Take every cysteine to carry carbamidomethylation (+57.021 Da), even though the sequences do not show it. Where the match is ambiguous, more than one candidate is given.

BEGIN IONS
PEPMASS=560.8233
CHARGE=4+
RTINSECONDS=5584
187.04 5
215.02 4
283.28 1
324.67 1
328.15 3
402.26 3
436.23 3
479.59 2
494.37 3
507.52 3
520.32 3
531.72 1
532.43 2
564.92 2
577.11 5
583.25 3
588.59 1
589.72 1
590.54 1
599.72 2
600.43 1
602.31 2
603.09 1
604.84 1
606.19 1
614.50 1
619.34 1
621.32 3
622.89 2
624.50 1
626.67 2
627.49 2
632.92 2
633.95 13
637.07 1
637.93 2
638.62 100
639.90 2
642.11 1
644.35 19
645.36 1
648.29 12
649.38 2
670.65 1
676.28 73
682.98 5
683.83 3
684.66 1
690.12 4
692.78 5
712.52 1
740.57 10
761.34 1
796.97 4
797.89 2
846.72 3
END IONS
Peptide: DVIPAGRGMKNVQLLVINRF [0.99]
Monoisotopic mass: 2239.2623 Da; Cleavages seen: 6 of 19; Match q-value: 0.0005; Order not fixed by the main ion series: D1-V2, P4-L14, N18-F20
Fragment annotation: 436.23: y3, 648.29: y5, 638.62: y17^3, 676.28: y18^3, 215.02: b2, 328.15: b3, 740.57: b14^2, 796.97: b15^2, 846.72: b16^2, 187.04: a2, 649.38: y5 isotope

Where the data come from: Organism(s): Schizosaccharomyces pombe OY26. The sample: strain: oy26; material: whole cell lysate; extract: in-gel digest with AspN. Enzyme: Asp-N. Mass spectrometer LTQ Orbitrap Elite, fragmentation CID. Fragment m/z values are accurate only to about 0.5.